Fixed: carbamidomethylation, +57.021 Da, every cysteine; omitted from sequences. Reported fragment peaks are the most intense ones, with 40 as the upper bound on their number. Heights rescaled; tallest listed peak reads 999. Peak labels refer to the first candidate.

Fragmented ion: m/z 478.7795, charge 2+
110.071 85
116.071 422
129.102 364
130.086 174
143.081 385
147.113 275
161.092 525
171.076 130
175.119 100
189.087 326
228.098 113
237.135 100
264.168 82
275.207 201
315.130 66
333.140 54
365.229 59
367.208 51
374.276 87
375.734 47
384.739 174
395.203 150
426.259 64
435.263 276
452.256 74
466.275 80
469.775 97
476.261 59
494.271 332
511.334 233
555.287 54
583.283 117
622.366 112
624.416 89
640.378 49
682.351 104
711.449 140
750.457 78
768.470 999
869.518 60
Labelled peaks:
mz,ion
110.07,immonium H
129.10,y1-H2O
130.09,y1-NH3
147.11,y1
161.09,a2
171.08,b2-H2O
189.09,b2
228.10,b3-H2O
237.14,int HV
275.21,y2
315.13,b4-H2O
333.14,b4
365.23,int HVK
374.28,y3
375.73,y7-H2O 2+
384.74,y7 2+
395.20,int GSIH
426.26,y8-H2O 2+
435.26,y8 2+
469.78,precursor-H2O 2+
511.33,y4
555.29,a6
583.28,b6
624.42,y5
682.35,b7
711.45,y6
750.46,y7-H2O
768.47,y7
869.52,y8
Putative peptide: STGSIHVKK, probability 0.99
Mods: none; Explained intensity: 75%; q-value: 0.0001; From protein: Isoform 6 of PDZ and LIM domain protein 5 (PDLIM5, Q96HC4-6); Species: Homo sapiens; Measured neutral mass: 955.544 Da; Residues the ladder does not order: none

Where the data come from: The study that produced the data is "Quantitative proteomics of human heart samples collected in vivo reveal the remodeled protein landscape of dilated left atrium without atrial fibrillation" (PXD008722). Sample organism: Homo sapiens. Conditions of this sample: material: right atrium biopsy; clinical group: mitral valve regurgitation; fraction: 4. Cleaved with trypsin. Instrument: Q Exactive (fragmentation by HCD).